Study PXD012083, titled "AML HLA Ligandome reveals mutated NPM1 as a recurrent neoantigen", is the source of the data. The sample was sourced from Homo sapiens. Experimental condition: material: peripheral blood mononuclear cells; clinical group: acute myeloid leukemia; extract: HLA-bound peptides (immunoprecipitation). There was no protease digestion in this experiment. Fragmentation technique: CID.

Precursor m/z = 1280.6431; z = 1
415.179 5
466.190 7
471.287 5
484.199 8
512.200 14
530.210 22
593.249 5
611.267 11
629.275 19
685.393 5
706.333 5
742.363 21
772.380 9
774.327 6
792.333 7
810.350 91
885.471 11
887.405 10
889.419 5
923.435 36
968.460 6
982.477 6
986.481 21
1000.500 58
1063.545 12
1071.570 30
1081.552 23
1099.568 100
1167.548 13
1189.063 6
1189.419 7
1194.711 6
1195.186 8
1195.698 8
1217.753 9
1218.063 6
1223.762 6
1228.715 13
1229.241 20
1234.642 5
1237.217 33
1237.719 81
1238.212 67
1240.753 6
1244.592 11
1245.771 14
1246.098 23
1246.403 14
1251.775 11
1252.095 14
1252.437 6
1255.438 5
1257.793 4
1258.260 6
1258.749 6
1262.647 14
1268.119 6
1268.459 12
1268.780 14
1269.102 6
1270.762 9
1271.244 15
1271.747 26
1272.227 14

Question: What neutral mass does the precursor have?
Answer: 1279.636 Da, i.e. (m/z − 1.00728) × 1.

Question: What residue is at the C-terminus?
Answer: Y = tyrosine.

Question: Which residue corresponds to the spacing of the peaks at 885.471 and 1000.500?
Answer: The residue matching the gap of 115.029 is aspartate (D), residue mass 115.027.

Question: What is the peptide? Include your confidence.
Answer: LPFLPSTEDVY
P(correct): 99%

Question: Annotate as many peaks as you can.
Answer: y7 = 810.350; y8 = 923.435; y10 = 1167.548; b8 = 885.471; b9 = 1000.500; b10 = 1099.568; y7-H2O = 792.333; b9-H2O = 982.477; b10-H2O = 1081.552; a10 = 1071.570; int(PSTE) = 415.179; int(PSTED) = 530.210; int(PSTEDV) = 629.275

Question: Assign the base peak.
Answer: m/z: 1099.568 | Ion: b10 | Description: the first 10 residues (LPFLPSTEDV), charge 1+

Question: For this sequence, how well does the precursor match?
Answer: The theoretical value, m/z 1280.6409, yields a relative error of +1.7 ppm.

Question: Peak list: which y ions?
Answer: y7, y8 and y10.